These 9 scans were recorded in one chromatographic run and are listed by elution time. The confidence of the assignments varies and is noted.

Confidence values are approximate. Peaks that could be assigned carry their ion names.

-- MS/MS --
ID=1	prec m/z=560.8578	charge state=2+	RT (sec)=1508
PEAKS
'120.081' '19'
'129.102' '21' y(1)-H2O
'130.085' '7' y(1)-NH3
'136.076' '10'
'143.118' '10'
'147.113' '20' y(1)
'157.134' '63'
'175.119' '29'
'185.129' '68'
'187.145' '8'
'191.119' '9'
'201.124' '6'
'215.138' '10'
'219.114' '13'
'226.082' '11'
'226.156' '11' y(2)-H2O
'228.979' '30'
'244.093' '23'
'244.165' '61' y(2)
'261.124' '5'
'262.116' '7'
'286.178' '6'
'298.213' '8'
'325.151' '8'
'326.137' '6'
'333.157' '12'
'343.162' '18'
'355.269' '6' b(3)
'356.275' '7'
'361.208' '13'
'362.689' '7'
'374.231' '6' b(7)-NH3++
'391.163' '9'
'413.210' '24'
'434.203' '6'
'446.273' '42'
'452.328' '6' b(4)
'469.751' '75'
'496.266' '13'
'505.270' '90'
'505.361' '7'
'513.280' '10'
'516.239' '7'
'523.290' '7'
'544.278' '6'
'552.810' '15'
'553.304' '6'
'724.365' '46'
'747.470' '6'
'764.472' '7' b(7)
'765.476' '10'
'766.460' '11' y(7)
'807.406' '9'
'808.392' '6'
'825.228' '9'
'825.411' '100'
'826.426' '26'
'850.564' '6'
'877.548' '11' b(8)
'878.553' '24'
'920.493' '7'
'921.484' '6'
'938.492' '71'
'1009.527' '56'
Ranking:
1. K(me)VLPPQSIPK (tentative, 40%)

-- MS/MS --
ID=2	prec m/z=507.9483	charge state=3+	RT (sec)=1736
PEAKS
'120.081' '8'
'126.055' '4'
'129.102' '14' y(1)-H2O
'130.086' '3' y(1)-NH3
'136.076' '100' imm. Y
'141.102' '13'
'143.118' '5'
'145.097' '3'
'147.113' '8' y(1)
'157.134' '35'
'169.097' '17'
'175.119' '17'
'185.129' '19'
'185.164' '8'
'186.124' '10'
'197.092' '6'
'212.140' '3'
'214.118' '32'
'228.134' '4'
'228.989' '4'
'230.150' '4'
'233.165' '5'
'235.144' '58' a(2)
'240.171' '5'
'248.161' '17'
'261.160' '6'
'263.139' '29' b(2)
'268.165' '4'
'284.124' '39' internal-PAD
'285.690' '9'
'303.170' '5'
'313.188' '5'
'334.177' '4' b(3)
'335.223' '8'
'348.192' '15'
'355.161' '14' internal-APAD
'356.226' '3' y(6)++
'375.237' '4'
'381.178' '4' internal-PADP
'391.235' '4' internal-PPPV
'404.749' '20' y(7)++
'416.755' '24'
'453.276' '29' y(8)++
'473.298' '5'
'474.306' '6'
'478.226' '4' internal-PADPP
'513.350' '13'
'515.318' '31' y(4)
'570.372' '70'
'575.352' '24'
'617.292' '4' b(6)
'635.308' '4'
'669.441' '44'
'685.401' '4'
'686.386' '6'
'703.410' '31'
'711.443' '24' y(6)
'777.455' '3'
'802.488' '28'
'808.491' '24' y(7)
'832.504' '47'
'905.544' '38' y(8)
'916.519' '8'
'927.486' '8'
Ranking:
1. VYAPADPPPVPK(me)EK (fair, 65%)
2. VYAPADPPPVPKE(me)K (speculative, 20%)

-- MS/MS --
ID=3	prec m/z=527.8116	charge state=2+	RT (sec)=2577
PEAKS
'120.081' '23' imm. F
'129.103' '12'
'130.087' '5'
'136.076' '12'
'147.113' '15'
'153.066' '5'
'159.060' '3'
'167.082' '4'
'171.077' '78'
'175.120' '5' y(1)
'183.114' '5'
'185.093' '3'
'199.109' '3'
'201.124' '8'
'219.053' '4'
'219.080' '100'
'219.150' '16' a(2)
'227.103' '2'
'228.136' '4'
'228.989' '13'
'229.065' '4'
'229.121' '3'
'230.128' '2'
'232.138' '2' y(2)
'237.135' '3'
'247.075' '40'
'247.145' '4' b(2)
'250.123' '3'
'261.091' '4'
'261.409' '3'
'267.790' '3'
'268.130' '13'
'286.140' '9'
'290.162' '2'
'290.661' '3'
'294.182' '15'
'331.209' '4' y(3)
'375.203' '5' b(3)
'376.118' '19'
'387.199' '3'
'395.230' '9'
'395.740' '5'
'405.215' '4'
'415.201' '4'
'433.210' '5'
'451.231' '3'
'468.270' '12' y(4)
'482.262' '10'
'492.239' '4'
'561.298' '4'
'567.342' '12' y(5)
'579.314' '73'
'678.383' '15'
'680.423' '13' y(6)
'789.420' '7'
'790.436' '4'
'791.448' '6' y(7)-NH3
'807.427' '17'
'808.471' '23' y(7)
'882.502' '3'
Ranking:
1. FVQLVHVGR (firm, 99%)
Mods: none; Explained intensity: 18%; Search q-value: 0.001

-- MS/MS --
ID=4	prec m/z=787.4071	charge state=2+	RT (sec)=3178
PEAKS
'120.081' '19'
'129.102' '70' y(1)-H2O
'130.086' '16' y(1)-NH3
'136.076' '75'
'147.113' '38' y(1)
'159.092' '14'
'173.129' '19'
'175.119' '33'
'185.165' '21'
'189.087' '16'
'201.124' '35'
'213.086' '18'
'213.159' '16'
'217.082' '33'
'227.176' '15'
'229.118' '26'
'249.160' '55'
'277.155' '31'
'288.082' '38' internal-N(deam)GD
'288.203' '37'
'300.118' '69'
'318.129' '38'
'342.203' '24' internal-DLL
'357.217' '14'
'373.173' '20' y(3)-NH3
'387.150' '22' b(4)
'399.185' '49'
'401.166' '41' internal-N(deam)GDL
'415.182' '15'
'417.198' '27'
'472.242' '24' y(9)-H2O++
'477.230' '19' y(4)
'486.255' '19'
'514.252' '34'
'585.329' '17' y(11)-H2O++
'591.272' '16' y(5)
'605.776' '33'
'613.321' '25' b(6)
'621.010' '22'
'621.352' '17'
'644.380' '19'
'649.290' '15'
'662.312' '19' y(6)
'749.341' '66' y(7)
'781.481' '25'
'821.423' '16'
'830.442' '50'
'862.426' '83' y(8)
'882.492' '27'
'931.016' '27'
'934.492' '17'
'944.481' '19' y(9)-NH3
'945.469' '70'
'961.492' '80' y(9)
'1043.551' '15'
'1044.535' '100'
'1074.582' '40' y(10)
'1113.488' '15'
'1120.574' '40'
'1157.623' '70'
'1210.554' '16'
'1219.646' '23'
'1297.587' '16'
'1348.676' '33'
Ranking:
1. VN(deam)GDLLVISANSQDK (firm, 98%)
Mods: deamidation on N2; Explained intensity: 33%; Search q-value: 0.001

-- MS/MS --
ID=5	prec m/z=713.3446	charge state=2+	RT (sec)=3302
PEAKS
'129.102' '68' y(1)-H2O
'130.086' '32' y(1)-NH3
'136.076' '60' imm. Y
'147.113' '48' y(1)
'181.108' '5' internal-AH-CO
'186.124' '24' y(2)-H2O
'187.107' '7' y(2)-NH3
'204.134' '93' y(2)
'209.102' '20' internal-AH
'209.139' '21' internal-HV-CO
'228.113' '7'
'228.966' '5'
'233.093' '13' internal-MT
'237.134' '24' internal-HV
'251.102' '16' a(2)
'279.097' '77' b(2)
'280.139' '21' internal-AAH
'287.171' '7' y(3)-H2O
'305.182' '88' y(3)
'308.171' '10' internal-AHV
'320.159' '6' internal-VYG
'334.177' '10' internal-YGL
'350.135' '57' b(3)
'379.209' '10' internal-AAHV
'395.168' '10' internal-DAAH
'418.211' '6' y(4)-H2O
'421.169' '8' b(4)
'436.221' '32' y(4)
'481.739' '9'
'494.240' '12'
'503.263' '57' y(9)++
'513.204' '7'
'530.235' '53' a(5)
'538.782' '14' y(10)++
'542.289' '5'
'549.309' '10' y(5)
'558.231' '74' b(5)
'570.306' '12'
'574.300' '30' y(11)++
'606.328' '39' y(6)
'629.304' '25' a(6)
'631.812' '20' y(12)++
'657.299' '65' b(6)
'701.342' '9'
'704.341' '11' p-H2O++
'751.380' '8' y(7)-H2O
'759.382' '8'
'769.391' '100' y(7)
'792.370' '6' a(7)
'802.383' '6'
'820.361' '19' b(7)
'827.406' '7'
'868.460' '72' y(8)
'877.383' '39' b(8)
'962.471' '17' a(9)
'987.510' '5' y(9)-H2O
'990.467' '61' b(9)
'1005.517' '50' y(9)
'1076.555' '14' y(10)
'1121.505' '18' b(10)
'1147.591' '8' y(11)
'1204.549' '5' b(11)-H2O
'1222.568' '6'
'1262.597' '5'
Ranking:
1. YDAAHVYGLMTGK (firm, 99%)
Mods: none; Explained intensity: 94%; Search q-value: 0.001

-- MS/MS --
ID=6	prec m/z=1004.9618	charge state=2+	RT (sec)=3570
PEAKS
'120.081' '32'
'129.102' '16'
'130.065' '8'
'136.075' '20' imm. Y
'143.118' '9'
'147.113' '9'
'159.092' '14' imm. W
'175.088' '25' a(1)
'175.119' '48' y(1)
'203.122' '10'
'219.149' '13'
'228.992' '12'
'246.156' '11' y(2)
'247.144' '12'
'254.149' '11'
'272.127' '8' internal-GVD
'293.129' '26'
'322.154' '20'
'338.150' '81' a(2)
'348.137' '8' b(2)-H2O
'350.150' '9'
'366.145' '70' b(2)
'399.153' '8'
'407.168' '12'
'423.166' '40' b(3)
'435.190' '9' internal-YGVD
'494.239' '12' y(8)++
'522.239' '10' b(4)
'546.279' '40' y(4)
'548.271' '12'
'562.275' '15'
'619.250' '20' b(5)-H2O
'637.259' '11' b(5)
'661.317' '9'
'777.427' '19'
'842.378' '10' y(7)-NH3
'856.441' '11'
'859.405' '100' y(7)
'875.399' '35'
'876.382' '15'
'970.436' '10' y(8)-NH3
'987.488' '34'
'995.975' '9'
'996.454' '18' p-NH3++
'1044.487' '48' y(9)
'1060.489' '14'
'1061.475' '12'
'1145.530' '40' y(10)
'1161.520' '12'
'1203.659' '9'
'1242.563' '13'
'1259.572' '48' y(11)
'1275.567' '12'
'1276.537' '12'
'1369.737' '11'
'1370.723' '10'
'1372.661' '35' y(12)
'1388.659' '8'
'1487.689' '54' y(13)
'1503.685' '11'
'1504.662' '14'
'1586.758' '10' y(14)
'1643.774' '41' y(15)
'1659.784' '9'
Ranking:
1. W(ox)YGVDLNTGQPTDNWAR (fair, 75%)

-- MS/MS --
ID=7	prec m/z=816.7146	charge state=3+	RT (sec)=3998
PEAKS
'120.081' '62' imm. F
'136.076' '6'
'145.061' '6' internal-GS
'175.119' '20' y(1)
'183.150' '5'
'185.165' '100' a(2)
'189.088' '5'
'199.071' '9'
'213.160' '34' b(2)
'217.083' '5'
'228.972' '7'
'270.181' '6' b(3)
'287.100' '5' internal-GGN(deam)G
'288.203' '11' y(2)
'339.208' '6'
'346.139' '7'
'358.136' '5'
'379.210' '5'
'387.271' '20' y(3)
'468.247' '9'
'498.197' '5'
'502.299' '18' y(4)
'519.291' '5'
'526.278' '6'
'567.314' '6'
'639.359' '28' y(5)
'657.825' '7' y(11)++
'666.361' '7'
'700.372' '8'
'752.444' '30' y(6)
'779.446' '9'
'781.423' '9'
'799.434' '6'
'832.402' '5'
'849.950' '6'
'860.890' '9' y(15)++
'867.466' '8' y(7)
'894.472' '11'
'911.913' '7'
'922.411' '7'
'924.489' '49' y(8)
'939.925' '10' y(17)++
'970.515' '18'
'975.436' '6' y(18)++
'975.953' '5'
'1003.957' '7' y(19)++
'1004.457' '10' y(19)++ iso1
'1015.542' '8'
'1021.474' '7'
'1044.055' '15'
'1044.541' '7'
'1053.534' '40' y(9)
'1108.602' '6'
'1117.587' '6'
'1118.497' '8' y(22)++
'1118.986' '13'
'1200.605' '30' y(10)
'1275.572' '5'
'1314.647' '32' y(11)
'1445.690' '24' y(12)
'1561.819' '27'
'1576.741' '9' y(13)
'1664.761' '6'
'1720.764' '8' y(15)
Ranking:
1. IVGGN(deam)GAGTGSMMNFEGDIHDVLR (good, 90%)
Mods: deamidation on N5; Explained intensity: 68%

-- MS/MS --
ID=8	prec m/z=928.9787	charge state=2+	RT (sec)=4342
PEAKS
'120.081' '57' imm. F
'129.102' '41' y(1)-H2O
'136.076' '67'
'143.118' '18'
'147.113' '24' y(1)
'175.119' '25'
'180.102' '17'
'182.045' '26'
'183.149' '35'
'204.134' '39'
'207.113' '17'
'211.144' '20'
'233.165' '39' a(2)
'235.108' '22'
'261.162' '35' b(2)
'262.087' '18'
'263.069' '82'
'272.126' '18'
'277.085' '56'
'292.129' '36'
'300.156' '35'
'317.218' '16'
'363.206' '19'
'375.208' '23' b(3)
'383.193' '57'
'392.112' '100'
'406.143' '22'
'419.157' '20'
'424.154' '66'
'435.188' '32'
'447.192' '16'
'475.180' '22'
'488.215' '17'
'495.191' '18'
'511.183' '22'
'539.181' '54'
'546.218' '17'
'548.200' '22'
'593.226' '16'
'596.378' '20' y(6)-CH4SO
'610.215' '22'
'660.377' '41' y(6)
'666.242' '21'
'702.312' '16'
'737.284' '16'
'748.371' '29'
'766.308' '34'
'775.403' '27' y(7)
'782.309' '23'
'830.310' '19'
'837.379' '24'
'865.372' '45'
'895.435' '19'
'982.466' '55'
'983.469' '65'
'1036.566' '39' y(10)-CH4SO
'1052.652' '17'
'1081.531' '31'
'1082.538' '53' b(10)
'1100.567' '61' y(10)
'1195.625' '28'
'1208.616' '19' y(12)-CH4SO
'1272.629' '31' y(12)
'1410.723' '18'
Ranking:
1. IFNPLGDPLDN(deam)GPM(ox)VIK (fair, 75%)

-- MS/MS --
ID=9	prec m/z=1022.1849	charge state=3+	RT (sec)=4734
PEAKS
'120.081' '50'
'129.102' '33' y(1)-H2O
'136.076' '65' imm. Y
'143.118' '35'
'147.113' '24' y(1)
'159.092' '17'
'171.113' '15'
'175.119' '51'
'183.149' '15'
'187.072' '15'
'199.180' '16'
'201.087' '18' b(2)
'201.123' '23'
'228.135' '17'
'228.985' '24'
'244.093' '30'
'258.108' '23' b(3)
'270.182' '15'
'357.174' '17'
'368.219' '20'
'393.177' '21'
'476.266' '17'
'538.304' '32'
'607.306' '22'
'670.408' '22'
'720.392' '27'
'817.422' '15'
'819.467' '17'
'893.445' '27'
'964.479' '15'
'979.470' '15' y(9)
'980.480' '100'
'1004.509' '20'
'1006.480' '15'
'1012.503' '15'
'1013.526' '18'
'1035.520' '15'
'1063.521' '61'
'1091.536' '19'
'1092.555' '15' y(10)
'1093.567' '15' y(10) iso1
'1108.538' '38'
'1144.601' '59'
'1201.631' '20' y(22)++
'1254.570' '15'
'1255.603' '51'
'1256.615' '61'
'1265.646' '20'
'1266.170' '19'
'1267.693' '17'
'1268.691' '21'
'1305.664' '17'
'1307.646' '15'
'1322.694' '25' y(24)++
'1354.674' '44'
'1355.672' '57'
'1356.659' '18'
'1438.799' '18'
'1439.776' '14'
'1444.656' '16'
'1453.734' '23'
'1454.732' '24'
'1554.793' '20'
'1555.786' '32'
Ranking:
1. AEGYIEIPSN(deam)LDRVETALIASMVESVEK (speculative, 30%)

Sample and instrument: The protein sample was treated with trypsin for digestion. Run on Orbitrap Exploris 480, fragmented with HCD.